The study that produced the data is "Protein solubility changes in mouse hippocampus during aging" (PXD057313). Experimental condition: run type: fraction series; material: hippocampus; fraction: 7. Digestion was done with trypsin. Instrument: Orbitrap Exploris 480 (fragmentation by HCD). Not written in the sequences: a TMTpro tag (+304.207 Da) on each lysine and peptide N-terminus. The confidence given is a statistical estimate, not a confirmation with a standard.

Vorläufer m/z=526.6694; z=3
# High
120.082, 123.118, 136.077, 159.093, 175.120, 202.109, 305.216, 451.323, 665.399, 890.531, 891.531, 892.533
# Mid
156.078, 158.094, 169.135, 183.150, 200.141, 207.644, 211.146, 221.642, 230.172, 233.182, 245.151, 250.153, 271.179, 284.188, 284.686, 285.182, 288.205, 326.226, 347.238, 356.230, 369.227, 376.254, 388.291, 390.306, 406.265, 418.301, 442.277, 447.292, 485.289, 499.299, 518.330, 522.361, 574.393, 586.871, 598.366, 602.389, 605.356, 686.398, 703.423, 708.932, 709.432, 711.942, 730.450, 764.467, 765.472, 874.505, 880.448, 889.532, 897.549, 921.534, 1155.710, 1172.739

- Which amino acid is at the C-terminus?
  Residue: arginine (R).

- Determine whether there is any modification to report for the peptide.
  No.

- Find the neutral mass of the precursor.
  Multiplying (m/z − 1.00728) by 3 gives a neutral mass of 1576.986 Da.

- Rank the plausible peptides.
  TPVQLLPRPPR
Conf.: 98%
Also possible: none in contention

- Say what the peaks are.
  175.120 y1; 369.227 y3; 1172.739 y10; 586.871 y10^2; 406.265 b1; 602.389 b3; 730.450 b4; 158.094 y1-17; 605.356 y5-17; 1155.710 y10-17; 574.393 a3; 305.216 intact tag